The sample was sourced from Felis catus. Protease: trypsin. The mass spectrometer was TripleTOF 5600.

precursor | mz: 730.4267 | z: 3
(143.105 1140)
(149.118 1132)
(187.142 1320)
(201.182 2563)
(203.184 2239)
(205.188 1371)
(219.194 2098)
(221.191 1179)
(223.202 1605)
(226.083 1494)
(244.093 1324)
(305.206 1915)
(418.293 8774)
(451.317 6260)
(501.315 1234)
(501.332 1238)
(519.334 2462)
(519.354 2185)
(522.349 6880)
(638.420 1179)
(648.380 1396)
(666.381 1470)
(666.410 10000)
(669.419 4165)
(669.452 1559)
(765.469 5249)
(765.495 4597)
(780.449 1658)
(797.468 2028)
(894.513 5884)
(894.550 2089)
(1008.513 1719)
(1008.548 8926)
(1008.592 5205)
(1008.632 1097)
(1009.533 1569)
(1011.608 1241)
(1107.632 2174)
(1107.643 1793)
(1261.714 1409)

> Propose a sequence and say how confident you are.
[iTRAQ8plex]-ITFVENVATLQFAK[iTRAQ8plex] [high, 99%]

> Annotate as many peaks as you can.
244.093	int. EN
418.293	b1
451.317	y1
501.332	b2-H2O
519.354	b2
522.349	y2
638.420	a3
648.380	y9++
666.410	b3
669.419	y3
765.469	b4
780.449	y4-NH3
797.468	y4
894.513	b5
1008.548	b6
1011.608	y6
1107.632	b7
1261.714	b9-H2O

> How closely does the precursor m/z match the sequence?
We calculate m/z 730.4312, so the error is -6.1 ppm.

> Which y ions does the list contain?
y1, y2, y3, y4, y6 and y9.

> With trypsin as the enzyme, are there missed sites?
It has none.

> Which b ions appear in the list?
b1, b2, b3, b4, b5, b6 and b7.